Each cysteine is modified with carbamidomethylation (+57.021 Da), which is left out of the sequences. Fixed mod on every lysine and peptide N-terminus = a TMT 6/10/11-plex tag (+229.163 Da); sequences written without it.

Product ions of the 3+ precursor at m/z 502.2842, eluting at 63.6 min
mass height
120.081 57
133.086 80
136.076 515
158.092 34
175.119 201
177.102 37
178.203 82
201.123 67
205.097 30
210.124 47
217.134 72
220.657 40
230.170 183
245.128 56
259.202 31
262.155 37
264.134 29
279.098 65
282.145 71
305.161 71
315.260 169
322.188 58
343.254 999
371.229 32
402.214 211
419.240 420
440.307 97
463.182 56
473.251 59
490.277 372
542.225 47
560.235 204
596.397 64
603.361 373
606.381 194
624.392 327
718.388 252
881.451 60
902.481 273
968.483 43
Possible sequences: {"LPPSYDLAPFR": "99%"}
Theoretical neutral mass: 1503.8289 Da
Matched intensity: 92%
Backbone bonds with an ion: 10 of 10
Protein: Peroxisomal sarcosine oxidase (Pipox, Q9D826)
Precursor neutral mass: 1503.831 Da
Residues the ladder does not order: none
Annotation: 175.119 y1, 322.188 y2, 419.240 y3, 210.124 y3 2+, 490.277 y4, 603.361 y5, 718.388 y6, 881.451 y7, 968.483 y8, 343.254 b1, 440.307 b2, 624.392 b4, 902.481 b6, 158.092 y1-NH3, 305.161 y2-NH3, 402.214 y3-NH3, 473.251 y4-NH3, 606.381 b4-H2O, 315.260 a1, 596.397 a4, 217.134 internal PF-CO, 245.128 internal PF, 264.134 internal PPS-H2O, 279.098 internal YD, 282.145 internal PPS, 463.182 internal PSYD, 560.235 internal PPSYD, 120.081 immonium F, 136.076 immonium Y, 230.170 cleaved tag

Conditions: Source organism: Mus musculus. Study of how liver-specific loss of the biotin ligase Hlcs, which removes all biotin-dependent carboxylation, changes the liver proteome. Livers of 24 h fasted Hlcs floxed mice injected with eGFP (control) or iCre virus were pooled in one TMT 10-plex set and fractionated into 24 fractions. Sample conditions: run type: fraction series; material: liver; genotype: Hlcs floxed; time: 24 h fasted; tmt mix: eGFP-injected control and iCre-injected Hlcs liver knockout; fraction: 8. Cleavage enzyme: trypsin. Spectra were recorded on Orbitrap Fusion Lumos using HCD fragmentation.